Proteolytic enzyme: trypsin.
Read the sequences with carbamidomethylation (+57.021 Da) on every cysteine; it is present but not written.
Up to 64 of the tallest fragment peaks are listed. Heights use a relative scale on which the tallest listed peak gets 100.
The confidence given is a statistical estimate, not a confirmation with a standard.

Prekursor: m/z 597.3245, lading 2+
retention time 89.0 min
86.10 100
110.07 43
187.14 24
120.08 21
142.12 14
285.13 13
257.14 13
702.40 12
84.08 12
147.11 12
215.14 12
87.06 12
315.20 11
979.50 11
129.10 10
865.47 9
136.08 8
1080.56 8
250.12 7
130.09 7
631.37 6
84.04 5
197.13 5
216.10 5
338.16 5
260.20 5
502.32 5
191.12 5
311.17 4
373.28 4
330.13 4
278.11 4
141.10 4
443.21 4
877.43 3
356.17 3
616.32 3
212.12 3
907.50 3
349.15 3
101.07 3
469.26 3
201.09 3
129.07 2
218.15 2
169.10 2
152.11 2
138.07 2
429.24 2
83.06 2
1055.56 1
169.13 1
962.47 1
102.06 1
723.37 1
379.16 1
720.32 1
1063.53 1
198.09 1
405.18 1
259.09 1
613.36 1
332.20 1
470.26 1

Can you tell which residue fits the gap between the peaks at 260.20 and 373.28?
A residue mass of 113.08, that of leucine or isoleucine (L/I), matches the observed gap of 113.08.

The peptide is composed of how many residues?
Number of residues: 10.

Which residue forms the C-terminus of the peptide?
Lysine, written K.

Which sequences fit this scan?
ITNYAEELLK (high, 99%)

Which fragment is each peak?
mz,ion
86.10,immonium L/I
187.14,a2
702.40,y6
84.08,immonium K-NH3
147.11,y1
215.14,b2
87.06,immonium N
979.50,y8
129.10,y1-H2O
865.47,y7
136.08,immonium Y
1080.56,y9
250.12,internal NY-CO
130.09,y1-NH3
631.37,y5
84.04,immonium E-H2O
197.13,b2-H2O
216.10,internal TN
260.20,y2
502.32,y4
311.17,b3-H2O
373.28,y3
330.13,internal AEE
278.11,internal NY
443.21,internal AEEL
349.15,internal NYA
201.09,internal AE
102.06,immonium E
379.16,internal TNY
1063.53,y9-NH3
198.09,internal TN-H2O
259.09,internal EE
613.36,y5-H2O

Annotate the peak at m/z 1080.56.
mz=1080.56; ion=y9; description=the last 9 residues (TNYAEELLK), charge 1+